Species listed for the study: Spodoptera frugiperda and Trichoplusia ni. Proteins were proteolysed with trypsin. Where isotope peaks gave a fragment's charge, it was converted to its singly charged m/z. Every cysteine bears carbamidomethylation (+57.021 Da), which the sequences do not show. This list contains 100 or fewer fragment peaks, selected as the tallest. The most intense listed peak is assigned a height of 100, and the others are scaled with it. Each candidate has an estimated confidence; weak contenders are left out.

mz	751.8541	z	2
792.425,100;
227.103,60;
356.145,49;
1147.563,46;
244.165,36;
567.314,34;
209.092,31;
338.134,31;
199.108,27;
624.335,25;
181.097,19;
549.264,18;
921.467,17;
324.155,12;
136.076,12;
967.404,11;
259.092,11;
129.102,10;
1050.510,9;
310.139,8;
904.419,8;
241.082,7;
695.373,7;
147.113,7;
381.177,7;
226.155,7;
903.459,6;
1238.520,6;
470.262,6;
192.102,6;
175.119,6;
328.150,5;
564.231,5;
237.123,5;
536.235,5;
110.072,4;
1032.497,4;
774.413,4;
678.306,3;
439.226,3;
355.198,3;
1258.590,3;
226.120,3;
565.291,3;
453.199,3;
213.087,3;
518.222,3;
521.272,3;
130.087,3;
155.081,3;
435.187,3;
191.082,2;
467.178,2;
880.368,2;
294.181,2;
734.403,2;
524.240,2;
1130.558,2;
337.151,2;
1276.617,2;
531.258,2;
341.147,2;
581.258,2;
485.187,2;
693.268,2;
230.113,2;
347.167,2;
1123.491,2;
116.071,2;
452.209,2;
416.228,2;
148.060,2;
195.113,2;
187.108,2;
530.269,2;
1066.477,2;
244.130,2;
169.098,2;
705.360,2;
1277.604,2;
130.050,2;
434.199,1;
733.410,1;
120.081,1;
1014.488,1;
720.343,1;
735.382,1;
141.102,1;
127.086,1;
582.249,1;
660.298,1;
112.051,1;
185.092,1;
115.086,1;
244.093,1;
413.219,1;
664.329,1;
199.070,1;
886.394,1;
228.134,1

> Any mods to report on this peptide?
No, none to report.

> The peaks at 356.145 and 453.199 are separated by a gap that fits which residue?
The step is 97.054; proline (P) has residue mass 97.053 and matches it.

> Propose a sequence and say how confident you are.
EPEPEEPAGPPEPK (confident, 99%)

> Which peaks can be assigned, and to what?
147.11 y1, 244.17 y2, 470.26 y4, 567.31 y5, 624.34 y6, 695.37 y7, 792.43 y8, 921.47 y9, 1050.51 y10, 1147.56 y11, 1276.62 y12, 227.10 b2, 356.15 b3, 453.20 b4, 129.10 y1-H2O, 130.09 y1-NH3, 226.16 y2-H2O, 355.20 y3-H2O, 774.41 y8-H2O, 903.46 y9-H2O, 1032.50 y10-H2O, 1258.59 y12-H2O, 209.09 b2-H2O, 338.13 b3-H2O, 435.19 b4-H2O, 564.23 b5-H2O, 693.27 b6-H2O, 199.11 a2, 328.15 a3, 127.09 internal GP-CO, 141.10 internal PA-CO, 155.08 internal GP, 169.10 internal PA, 195.11 internal PP, 226.12 internal PAG, 241.08 internal EE-H2O, 259.09 internal EE, 324.16 internal PEP, 381.18 internal GPPE, 485.19 internal EPEE, 549.26 internal PAGPPE, 581.26 internal PEEPAG

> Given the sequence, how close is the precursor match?
That is an error of 0.0 ppm, since the calculated m/z is 751.8541.